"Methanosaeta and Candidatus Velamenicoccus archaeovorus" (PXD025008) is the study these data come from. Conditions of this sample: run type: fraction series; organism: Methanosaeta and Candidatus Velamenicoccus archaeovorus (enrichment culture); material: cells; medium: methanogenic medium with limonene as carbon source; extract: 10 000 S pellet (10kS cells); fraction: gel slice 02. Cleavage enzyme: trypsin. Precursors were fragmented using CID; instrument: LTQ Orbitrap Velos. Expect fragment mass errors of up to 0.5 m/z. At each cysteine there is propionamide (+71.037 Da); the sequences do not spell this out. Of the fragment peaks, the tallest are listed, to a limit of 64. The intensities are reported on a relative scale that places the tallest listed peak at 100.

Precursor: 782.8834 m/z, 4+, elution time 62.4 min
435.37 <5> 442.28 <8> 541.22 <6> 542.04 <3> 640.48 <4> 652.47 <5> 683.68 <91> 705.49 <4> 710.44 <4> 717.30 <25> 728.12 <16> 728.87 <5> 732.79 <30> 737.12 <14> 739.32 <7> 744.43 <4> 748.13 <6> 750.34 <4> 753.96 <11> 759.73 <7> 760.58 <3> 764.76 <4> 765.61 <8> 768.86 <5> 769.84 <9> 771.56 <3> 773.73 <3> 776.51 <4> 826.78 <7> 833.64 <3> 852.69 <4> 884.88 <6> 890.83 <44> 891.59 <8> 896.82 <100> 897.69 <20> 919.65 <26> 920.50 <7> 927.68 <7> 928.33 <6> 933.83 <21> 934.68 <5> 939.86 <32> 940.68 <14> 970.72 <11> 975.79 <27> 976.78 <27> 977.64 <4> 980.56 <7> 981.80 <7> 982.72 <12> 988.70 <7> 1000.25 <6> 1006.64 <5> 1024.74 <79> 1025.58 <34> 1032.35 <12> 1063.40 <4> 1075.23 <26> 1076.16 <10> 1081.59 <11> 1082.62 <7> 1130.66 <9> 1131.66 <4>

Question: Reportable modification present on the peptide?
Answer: No.

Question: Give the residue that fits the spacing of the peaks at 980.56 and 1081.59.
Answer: The gap comes to 101.03. The residue that fits is threonine (T), residue mass 101.05.

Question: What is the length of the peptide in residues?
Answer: 28 residues.

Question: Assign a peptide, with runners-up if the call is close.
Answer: IAQEPISLQTPIGDEGDTHFGDFIEDKR
Certainty: 99%

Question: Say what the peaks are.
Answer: 442.28 [b4], 652.47 [b6], 683.68 [y18^3+], 717.30 [y19^3+], 732.79 [b14^2+], 739.32 [b7], 890.83 [y15^2+], 896.82 [y24^3+], 919.65 [y16^2+], 939.86 [y25^3+], 975.79 [y17^2+], 980.56 [b9], 1024.74 [y18^2+], 1075.23 [y19^2+], 1081.59 [b10], 1082.62 [b10 iso1]

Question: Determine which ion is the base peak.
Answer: m/z 896.82 corresponds to y24^3+, i.e. the last 24 residues (PISLQTPIGDEGDTHFGDFIEDKR), charge 3+.

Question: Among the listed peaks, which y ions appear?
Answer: y15, y16, y17, y18, y19, y24 and y25.

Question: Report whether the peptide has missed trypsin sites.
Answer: 1, namely after K27.

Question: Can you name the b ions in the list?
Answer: b4, b6, b7, b9, b10 and b14.